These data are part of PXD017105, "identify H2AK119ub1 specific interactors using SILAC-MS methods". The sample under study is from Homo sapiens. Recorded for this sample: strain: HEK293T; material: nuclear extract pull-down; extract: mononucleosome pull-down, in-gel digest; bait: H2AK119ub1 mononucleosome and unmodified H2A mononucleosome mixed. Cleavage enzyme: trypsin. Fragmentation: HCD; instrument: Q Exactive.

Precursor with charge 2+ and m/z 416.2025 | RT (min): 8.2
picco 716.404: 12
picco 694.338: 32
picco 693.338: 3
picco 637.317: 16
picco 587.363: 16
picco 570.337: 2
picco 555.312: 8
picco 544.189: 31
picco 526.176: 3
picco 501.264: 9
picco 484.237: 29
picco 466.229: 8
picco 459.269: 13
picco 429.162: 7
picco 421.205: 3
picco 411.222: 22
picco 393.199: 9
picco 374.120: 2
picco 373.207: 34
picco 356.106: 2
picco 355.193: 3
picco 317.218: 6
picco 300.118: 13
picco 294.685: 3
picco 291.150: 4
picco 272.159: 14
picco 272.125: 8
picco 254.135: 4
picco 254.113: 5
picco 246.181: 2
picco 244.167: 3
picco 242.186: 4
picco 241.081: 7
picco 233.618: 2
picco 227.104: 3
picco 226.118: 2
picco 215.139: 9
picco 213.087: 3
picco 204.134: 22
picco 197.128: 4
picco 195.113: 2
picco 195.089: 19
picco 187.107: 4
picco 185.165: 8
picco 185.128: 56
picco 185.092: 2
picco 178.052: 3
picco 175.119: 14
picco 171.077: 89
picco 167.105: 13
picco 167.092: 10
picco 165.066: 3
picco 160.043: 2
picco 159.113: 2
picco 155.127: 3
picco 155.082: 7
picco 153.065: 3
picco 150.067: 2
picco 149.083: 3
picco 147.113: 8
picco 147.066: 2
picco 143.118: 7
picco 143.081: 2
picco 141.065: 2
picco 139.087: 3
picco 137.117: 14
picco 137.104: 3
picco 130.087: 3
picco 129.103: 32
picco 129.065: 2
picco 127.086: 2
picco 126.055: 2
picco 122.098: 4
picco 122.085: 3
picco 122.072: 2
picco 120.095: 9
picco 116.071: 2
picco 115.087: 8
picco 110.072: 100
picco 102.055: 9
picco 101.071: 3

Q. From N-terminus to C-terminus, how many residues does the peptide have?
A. Length: 7 residues.

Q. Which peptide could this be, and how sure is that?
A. HGPEPER[+10.0083]
How sure: 0.90

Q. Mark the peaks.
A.
102.055	imm. E
110.072	imm. H
167.092	a2
185.128	y1
195.089	b2
411.222	y3
637.317	y5
694.338	y6

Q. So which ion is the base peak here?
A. The ion at m/z 110.072 is imm. H, corresponding to the immonium ion of histidine.

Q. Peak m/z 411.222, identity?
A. Peak at m/z 411.222, assigned y3: the last 3 residues (PER), charge 1+.

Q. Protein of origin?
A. Sterile alpha motif domain-containing protein 1 (SAMD1, Q6SPF0), residues 62 to 68.

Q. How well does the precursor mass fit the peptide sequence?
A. m/z (calc) = 416.2028; error = -0.7 ppm.